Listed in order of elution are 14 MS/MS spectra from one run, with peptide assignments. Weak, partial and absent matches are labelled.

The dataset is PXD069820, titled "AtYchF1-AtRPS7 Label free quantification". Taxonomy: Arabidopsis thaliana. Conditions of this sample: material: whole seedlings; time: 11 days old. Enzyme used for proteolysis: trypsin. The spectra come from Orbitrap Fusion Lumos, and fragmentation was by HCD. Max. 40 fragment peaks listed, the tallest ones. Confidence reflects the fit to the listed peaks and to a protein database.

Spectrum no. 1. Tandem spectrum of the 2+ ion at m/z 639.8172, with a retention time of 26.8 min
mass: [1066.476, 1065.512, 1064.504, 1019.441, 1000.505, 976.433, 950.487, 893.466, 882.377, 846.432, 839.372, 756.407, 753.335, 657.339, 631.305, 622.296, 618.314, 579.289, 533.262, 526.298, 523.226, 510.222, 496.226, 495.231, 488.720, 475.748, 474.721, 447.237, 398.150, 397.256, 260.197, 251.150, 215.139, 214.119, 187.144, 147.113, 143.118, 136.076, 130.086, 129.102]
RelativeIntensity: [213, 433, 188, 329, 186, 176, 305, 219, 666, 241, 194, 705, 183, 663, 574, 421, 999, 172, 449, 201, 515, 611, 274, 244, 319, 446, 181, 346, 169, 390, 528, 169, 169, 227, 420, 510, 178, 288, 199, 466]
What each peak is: 147.113 y1, 260.197 y2, 397.256 y3, 526.298 y4, 657.339 y5, 756.407 y6, 893.466 y7, 447.237 y7 2+, 950.487 y8, 475.748 y8 2+, 1065.512 y9, 533.262 y9 2+, 214.119 b2, 523.226 b5, 622.296 b6, 753.335 b7, 882.377 b8, 1019.441 b9, 510.222 b9 2+, 129.102 y1-H2O, 130.086 y1-NH3, 495.231 a5, 631.305 precursor-NH3 2+, 251.150 int. HL, 398.150 int. MEH
Leading candidate: [Carbamyl]-GLDGHVMEHLK (very likely)
PTMs: carbamylation on the N-terminus
Share of listed intensity explained: 70%
Bonds covered: 9 of 10

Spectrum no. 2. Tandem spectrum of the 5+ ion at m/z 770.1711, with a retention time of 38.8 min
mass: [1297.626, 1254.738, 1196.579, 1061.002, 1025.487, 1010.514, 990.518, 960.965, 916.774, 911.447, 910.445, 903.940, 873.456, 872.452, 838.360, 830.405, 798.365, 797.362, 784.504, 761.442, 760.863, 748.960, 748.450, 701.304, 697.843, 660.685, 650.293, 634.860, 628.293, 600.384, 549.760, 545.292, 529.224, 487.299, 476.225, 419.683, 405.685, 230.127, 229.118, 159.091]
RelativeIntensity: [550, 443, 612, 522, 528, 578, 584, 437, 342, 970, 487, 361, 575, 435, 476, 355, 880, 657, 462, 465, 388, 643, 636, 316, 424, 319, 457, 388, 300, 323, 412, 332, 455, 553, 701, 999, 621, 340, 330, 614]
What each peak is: 916.774 y25 3+, 701.304 b5, 838.360 b6, 419.683 b6 2+, 476.225 b7 2+, 549.760 b8 2+, 911.447 b24 3+, 960.965 b16-H2O 2+, 1025.487 b17-NH3 2+, 159.091 immonium W
Leading candidate: WRDENHLFPDAIGHHIQGVTVHDGEWDSHEAIK at M+1 (toss-up)

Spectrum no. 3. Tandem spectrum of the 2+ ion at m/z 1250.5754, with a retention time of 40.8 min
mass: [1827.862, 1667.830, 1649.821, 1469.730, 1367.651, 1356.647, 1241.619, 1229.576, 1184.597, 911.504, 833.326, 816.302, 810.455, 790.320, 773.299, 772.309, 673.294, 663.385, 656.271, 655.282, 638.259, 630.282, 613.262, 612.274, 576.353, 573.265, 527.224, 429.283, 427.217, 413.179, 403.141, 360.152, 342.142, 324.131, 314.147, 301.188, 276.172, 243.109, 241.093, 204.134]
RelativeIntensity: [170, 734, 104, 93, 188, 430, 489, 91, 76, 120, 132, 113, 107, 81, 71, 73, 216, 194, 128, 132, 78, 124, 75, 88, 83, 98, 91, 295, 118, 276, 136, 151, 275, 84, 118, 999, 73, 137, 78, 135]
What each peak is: 204.134 y2, 301.188 y3, 429.283 y4, 576.353 y5, 663.385 y6, 810.455 y7, 911.504 y8, 1184.597 y11, 1241.619 y12, 1356.647 y13, 1469.730 y14, 1667.830 y16, 1827.862 y17, 360.152 b4, 673.294 b7, 833.326 b8, 1649.821 y16-H2O, 241.093 b3-H2O, 342.142 b4-H2O, 413.179 b5-H2O, 527.224 b6-H2O, 655.282 b7-H2O, 656.271 b7-NH3, 816.302 b8-NH3, 243.109 int. NQ, 276.172 int. FK, 314.147 int. ANQ, 403.141 int. NQC[Carbamidomethyl], 427.217 int. PTID
Leading candidate: [Carbamyl]-GTGTANQC[Carbamidomethyl]PTIDGGSETFSFKPGK (likely)

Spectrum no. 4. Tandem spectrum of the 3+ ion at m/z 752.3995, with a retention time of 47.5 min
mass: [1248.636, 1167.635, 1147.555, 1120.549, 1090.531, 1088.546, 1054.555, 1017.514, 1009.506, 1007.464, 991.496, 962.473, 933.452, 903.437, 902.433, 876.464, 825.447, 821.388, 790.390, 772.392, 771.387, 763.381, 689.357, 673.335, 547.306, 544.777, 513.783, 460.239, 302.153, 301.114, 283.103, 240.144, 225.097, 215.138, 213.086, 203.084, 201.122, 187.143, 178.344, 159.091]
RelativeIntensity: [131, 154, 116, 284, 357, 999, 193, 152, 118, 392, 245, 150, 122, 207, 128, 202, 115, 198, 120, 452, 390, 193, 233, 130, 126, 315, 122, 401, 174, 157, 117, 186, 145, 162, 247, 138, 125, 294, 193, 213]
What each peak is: 547.306 y5, 763.381 y7, 876.464 y8, 991.496 y9, 1088.546 y10, 544.777 y10 2+, 1054.555 b8, 1167.635 b9, 201.122 y2-NH3, 962.473 y17-H2O 2+
Leading candidate: [Carbamidomethyl]-KKFETLSYLPDLTDSELAK (long shot); KKFE[Carbamidomethyl]TLSYLPDLTDSELAK (long shot)
The peaks do not settle the modification site.

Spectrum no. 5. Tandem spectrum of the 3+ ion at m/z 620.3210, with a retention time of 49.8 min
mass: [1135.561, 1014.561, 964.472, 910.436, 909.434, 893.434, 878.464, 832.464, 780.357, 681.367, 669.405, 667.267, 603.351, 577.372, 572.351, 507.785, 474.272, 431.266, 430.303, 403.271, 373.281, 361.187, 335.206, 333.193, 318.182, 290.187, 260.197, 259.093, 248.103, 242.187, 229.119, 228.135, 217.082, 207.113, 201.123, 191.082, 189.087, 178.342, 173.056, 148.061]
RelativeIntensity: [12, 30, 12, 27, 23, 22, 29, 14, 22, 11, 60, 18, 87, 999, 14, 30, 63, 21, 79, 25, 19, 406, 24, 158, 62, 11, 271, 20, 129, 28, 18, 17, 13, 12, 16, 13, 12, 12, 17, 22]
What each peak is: 572.351 y5, 669.405 y6, 335.206 y6 2+, 832.464 y7
Leading candidate: [Carbamyl]-WNPSKEIEYPGQVLR (toss-up)

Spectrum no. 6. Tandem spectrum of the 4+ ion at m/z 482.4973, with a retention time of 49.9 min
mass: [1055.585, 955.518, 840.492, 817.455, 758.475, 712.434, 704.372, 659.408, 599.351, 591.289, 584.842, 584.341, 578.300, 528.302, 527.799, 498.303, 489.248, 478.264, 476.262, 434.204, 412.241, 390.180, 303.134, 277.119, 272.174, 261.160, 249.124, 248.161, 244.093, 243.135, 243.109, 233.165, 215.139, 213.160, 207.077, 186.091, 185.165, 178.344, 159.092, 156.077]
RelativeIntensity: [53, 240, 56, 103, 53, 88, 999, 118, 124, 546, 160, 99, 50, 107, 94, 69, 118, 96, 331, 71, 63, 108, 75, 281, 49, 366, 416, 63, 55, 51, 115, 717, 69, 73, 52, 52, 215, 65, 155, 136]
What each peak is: 156.077 y1, 243.109 y2, 390.180 y3, 489.248 y4, 578.300 b9 2+, 159.092 immonium W
Leading candidate: VKHWITFNEPWVFSH (very likely)
PTMs: none
Share of listed intensity explained: 10%
Bonds covered: 5 of 14

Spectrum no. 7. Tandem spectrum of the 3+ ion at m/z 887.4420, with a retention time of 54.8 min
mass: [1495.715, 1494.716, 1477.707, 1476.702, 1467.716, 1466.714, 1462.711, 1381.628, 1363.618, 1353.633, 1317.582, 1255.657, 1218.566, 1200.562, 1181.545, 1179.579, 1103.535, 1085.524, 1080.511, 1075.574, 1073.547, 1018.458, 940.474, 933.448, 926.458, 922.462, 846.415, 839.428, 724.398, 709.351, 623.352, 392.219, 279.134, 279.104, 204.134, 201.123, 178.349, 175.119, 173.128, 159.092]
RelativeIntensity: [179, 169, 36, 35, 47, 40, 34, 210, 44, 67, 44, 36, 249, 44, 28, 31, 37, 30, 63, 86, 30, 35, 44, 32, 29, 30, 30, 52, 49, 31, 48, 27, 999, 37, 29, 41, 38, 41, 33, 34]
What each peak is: 204.134 y2, 709.351 y7, 846.415 y8, 933.448 y9, 1080.511 y10, 1179.579 y11, 1462.711 y13, 159.092 immonium W
Leading candidate: [Carbamyl]-VKHWITFNEPWVFSHAGYDVGK (long shot); VK[Carbamyl]HWITFNEPWVFSHAGYDVGK (long shot)
The peaks do not settle the modification site.

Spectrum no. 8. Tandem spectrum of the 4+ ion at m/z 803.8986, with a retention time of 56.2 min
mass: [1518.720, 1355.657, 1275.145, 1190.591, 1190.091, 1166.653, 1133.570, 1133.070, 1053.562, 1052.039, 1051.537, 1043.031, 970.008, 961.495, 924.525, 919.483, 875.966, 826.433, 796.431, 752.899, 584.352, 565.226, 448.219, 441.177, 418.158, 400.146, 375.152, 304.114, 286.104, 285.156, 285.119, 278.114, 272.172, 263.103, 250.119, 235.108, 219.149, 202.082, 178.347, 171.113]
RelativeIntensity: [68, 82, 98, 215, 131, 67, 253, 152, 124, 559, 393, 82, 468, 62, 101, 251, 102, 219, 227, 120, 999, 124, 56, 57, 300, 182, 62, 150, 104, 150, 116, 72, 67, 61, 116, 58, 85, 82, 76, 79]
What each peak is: 272.172 y2, 584.352 y5, 796.431 y7, 924.525 y8, 1053.562 y9, 1166.653 y10, 752.899 y13 2+, 826.433 y14 2+, 875.966 y15 2+, 919.483 y16 2+, 970.008 y17 2+, 1051.537 y18 2+, 1133.070 y19 2+, 1190.091 y20 2+, 1275.145 y22 2+, 202.082 b2, 418.158 b4, 565.226 b5, 961.495 y17-NH3 2+, 1043.031 y18-NH3 2+, 285.119 b3-H2O, 400.146 b4-H2O, 171.113 int. GL, 235.108 int. FS, 250.119 int. NY-CO, 263.103 int. DF, 278.114 int. NY, 285.156 int. GLN, 286.104 int. STD-H2O, 304.114 int. STD, 441.177 int. NYY, 448.219 int. GLNY, 1052.039 y18 2+ isotope, 1133.570 y19 2+ isotope, 1190.591 y20 2+ isotope
Leading candidate: [Carbamyl]-ASTDFVGLNYYTSVFSNHLEKPDPSKPR (very likely)
PTMs: carbamylation on the N-terminus
Share of listed intensity explained: 94%
Bonds covered: 18 of 27

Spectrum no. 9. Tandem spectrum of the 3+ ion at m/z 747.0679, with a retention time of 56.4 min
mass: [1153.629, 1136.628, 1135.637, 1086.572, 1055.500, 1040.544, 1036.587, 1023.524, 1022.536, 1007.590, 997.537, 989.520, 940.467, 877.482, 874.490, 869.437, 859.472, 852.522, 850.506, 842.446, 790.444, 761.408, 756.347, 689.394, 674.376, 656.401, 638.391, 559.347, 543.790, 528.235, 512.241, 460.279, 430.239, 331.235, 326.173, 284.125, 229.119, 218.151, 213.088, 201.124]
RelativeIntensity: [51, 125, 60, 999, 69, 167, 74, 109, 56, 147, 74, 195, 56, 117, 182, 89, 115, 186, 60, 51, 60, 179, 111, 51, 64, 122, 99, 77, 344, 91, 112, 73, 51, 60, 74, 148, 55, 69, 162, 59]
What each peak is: 218.151 y2, 331.235 y3, 460.279 y4, 559.347 y5, 674.376 y6, 761.408 y7, 874.490 y8, 989.520 y9, 1086.572 y10, 543.790 y10 2+, 790.444 b6, 877.482 b7, 1040.544 b8, 1153.629 b9, 201.124 y2-NH3, 859.472 b7-H2O, 1022.536 b8-H2O, 1023.524 b8-NH3, 213.088 int. PD, 229.119 int. DL, 326.173 int. LPD, 528.235 int. PDLSD
Leading candidate: KK[Carbamyl]FETLSYLPDLSDVELAK (likely); [Carbamyl]-KKFETLSYLPDLSDVELAK (long shot)
The peaks do not settle the modification site.

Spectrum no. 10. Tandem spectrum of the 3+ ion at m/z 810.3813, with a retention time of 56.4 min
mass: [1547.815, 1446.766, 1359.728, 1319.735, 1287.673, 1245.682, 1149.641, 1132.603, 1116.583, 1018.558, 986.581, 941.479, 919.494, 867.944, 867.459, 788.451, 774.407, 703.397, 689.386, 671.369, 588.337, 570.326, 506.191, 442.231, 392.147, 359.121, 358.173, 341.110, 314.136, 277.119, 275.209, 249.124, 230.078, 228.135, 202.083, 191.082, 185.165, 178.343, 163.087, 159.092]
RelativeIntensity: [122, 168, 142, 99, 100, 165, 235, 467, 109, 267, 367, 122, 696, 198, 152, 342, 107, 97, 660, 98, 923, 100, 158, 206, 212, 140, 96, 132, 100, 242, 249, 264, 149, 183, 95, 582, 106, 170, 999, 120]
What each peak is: none
Leading candidate: unidentified

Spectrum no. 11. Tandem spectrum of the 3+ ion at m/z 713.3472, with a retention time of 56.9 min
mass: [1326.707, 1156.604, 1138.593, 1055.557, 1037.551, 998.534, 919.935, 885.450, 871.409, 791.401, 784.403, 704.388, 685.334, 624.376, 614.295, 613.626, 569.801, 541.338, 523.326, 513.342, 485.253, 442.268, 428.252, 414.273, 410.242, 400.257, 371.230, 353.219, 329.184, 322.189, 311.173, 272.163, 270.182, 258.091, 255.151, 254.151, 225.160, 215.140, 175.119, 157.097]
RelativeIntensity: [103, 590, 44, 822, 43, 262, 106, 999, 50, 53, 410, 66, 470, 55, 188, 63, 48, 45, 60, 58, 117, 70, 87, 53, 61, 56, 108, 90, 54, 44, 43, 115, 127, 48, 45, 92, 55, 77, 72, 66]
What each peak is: 175.119 y1, 791.401 y12 2+, 871.409 y13 2+, 919.935 y14 2+, 613.626 y14 3+
Leading candidate: WIPC[Carbamidomethyl]VEFELEH[Carbamidomethyl]GFVYR (long shot); WIPC[Carbamidomethyl]VEFELE[Carbamidomethyl]HGFVYR (long shot); WIPC[Carbamidomethyl]VE[Carbamidomethyl]FELEHGFVYR (long shot); WIPC[Carbamidomethyl]VEFE[Carbamidomethyl]LEHGFVYR (long shot)
The peaks do not settle the modification site.

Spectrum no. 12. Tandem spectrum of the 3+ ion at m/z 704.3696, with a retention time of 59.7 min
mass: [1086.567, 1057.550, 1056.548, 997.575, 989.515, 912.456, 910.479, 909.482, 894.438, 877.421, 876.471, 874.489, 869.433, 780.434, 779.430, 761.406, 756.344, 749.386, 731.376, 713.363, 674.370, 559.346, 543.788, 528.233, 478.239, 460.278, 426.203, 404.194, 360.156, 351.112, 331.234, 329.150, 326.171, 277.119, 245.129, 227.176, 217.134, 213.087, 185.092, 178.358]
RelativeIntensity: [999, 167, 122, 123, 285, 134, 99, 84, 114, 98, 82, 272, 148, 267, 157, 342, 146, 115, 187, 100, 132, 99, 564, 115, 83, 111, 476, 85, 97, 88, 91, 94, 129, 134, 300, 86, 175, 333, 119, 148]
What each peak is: 331.234 y3, 460.278 y4, 559.346 y5, 674.370 y6, 761.406 y7, 874.489 y8, 989.515 y9, 1086.567 y10, 543.788 y10 2+, 749.386 b6, 912.456 b7, 731.376 b6-H2O, 894.438 b7-H2O, 185.092 int. PD-CO, 213.087 int. PD, 277.119 int. FE, 326.171 int. LPD, 528.233 int. PDLSD
Leading candidate: [Carbamyl]-KFETLSYLPDLSDVELAK (likely); K[Carbamyl]FETLSYLPDLSDVELAK (long shot)
The peaks do not settle the modification site.

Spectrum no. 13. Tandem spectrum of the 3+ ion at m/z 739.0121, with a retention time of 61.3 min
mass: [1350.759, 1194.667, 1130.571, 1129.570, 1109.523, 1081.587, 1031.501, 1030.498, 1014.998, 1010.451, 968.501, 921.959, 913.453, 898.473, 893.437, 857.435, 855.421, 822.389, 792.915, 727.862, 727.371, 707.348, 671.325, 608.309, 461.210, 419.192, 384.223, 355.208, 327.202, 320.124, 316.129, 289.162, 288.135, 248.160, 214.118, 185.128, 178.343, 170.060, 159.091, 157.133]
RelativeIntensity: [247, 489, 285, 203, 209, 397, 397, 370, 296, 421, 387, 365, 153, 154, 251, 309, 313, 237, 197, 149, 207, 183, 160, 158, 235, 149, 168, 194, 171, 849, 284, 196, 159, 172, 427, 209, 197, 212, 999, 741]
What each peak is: 289.162 y2, 461.210 y4, 707.348 y6, 1010.451 y9, 1109.523 y10, 214.118 b2, 327.202 b3, 384.223 b4
Leading candidate: [Carbamyl]-GILGYTEDDVVSTDFVGDNR (toss-up)

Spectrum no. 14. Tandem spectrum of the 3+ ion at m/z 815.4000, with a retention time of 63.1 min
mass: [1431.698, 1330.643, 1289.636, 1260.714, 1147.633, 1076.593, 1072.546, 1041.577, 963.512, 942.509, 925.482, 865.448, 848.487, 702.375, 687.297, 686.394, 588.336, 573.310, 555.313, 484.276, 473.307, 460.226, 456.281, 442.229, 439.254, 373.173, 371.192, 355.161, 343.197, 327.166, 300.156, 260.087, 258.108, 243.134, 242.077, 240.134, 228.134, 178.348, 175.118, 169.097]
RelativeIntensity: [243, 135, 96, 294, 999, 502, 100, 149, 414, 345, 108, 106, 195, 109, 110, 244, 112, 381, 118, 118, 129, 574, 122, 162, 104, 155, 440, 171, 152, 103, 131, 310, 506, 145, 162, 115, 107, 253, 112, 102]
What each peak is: 175.118 y1, 460.226 y4, 573.310 y5, 686.394 y6, 942.509 y8, 1041.577 y9, 1330.643 y11, 1431.698 y12, 260.087 b2, 373.173 b3, 687.297 b6, 925.482 y8-NH3, 242.077 b2-H2O, 355.161 b3-H2O, 371.192 int. QEI
Leading candidate: [Carbamyl]-DTLGQEINVTC[Carbamidomethyl]EVQQLLGNNR (likely)